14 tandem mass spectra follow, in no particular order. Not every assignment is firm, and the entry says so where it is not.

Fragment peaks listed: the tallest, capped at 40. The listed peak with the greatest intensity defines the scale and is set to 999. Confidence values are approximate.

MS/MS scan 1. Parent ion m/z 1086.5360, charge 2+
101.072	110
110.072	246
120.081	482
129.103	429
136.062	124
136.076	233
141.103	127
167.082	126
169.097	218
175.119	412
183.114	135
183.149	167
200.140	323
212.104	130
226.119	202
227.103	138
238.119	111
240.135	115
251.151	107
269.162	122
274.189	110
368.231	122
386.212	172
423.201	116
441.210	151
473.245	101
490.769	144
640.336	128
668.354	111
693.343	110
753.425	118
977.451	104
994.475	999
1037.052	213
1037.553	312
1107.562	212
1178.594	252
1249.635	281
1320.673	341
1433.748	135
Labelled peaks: nothing assigned
Putative peptide: no reliable match

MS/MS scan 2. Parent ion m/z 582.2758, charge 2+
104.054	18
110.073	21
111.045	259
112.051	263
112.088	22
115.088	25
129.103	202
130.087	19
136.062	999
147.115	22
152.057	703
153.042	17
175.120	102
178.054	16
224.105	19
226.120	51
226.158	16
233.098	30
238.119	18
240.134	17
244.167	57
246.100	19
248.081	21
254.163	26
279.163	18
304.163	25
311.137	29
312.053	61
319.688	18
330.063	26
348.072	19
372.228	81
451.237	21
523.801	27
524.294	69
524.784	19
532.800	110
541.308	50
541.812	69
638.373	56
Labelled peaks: nothing assigned
Putative peptide: no peptide assigned

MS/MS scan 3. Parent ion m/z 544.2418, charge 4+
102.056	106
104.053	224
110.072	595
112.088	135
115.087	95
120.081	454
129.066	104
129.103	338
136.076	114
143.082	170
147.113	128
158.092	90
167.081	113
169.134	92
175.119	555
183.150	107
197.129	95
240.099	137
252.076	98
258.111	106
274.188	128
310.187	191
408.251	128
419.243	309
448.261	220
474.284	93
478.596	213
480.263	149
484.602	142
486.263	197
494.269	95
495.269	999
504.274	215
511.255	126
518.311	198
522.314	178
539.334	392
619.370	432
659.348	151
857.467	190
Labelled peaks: nothing assigned
Putative peptide: unassigned

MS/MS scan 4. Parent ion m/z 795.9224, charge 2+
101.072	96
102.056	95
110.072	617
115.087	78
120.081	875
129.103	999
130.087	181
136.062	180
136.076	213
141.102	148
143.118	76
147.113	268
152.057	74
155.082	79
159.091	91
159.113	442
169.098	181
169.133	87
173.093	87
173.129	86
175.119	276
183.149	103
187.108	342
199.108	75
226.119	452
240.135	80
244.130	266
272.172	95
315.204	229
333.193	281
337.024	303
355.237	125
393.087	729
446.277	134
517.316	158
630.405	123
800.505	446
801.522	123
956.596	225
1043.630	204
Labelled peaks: nothing assigned
Putative peptide: no confident match

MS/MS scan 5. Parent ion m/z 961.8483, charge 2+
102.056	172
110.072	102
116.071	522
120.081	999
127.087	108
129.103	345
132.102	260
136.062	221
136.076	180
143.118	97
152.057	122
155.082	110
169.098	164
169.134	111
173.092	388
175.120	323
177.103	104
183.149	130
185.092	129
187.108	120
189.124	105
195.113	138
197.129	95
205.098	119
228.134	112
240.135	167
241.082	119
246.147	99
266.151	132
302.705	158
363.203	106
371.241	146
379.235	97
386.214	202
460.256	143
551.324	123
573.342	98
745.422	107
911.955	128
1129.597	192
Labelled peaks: nothing assigned
Putative peptide: none found

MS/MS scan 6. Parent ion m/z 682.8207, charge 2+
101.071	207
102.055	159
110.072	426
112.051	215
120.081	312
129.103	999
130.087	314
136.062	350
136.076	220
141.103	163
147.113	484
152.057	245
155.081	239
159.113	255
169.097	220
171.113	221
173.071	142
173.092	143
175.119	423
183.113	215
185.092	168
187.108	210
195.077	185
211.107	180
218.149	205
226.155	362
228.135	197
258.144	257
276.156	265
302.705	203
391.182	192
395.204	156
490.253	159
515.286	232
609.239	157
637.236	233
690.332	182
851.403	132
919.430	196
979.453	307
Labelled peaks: nothing assigned
Putative peptide: no reliable match

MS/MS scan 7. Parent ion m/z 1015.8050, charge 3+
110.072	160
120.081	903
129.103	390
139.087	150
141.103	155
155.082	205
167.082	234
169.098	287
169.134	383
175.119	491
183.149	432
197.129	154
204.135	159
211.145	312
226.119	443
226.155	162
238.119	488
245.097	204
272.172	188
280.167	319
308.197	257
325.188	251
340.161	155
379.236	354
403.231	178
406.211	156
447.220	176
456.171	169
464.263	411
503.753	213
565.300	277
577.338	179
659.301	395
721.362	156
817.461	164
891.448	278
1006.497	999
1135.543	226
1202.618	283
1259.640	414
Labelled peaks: nothing assigned
Putative peptide: no reliable match

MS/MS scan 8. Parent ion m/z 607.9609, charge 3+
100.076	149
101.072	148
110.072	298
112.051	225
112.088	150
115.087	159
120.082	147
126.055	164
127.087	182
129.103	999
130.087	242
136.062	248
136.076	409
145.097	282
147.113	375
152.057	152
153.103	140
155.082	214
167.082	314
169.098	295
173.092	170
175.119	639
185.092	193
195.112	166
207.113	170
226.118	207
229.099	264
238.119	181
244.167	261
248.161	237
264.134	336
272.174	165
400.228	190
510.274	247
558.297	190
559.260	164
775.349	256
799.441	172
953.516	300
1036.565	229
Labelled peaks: nothing assigned
Putative peptide: unidentified

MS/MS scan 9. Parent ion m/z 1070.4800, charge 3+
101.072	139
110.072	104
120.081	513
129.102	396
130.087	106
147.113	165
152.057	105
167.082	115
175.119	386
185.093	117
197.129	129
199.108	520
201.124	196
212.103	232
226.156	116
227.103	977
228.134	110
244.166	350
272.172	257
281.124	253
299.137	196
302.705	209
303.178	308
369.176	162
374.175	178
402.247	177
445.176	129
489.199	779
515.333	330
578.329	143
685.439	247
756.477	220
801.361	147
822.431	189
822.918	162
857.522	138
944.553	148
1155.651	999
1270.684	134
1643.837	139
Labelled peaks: nothing assigned
Putative peptide: unknown

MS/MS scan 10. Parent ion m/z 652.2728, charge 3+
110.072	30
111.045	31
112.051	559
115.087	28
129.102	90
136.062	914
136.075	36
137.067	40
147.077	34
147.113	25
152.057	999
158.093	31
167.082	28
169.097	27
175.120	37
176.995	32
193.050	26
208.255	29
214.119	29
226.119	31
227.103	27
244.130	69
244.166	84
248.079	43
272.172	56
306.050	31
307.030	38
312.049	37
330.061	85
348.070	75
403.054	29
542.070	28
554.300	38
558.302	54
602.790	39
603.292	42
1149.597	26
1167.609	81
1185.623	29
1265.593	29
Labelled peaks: nothing assigned
Putative peptide: not identified

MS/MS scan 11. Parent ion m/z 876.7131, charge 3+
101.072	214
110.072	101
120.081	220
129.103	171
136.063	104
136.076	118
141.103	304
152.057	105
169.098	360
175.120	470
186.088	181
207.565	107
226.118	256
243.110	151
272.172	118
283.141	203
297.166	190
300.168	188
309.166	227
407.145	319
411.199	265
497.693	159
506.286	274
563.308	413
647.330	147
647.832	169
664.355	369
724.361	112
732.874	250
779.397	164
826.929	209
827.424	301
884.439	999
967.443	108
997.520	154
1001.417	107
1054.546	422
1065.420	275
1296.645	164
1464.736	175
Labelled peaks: nothing assigned
Putative peptide: no peptide assigned

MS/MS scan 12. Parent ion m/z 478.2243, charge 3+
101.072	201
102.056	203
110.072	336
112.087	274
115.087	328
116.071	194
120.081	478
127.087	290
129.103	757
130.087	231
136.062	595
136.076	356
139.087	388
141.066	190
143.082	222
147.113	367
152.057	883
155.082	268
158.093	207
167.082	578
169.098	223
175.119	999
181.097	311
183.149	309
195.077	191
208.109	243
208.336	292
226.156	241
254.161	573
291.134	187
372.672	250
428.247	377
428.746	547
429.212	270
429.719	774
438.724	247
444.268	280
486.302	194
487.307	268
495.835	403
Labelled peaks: nothing assigned
Putative peptide: unknown

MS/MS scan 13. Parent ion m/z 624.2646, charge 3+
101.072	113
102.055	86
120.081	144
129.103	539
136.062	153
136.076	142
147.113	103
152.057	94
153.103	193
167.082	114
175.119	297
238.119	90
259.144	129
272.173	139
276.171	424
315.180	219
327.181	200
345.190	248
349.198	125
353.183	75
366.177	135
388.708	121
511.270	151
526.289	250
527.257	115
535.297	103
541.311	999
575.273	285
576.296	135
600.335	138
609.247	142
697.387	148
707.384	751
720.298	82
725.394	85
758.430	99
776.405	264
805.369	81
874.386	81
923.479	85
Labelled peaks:
175.12: y1
315.18: b2
527.26: b9^2+
345.19: y3-H3PO4
720.30: y6-H3PO4
609.25: b10-NH3^2+
101.07: imm Q
136.08: imm Y
Putative peptide: KWYSQTTTGT[+79.9663]PPTS[+79.9663]R (20%) or KWYSQTTTGT[+79.9663]PPT[+79.9663]SR (10%)
Localization is not certain.

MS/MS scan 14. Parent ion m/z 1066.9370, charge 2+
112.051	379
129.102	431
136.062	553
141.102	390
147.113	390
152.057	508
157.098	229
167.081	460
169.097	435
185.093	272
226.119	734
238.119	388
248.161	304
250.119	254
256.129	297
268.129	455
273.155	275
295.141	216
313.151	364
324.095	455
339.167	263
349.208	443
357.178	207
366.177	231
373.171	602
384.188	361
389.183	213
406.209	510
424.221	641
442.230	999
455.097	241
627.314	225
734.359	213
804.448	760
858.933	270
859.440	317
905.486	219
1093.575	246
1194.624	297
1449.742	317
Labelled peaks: nothing assigned
Putative peptide: no confident match

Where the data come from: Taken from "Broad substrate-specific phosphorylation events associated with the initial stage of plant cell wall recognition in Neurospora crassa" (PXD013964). The sample was taken from Neurospora crassa. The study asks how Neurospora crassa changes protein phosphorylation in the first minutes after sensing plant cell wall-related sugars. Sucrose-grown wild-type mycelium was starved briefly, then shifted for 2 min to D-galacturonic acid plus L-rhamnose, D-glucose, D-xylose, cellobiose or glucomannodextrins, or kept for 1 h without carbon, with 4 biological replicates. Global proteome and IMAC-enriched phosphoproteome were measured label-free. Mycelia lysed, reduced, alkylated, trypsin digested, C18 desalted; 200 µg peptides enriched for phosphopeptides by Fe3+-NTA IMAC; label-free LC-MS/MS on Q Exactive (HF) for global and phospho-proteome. The digest was prepared with trypsin.